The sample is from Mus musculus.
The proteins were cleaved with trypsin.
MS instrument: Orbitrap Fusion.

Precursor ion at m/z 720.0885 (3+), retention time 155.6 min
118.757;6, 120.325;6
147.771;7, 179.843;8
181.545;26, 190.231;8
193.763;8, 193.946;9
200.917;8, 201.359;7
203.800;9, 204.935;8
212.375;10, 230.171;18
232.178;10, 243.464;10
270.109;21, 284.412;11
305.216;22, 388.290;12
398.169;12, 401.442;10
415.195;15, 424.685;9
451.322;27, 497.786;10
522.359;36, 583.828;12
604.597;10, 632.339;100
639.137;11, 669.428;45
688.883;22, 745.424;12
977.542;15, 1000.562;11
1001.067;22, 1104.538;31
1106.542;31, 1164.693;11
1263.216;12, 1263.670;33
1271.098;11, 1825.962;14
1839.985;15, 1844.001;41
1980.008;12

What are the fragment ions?
270.109	PGD internal
305.216	whole tag
398.169	b3-NH3
415.195	b3
451.322	y1
497.786	b5(2+)
522.359	y2
632.339	b8(2+)
669.428	y3
688.883	b9(2+)
745.424	b10(2+)
977.542	b5-NH3
1164.693	y8
1263.670	b8

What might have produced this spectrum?
[+42.0106]-TRDFK[+304.2071]PGDLIFAK[+304.2071]
Estimated confidence: 0.99

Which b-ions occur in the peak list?
b3, b5, b8, b9 and b10.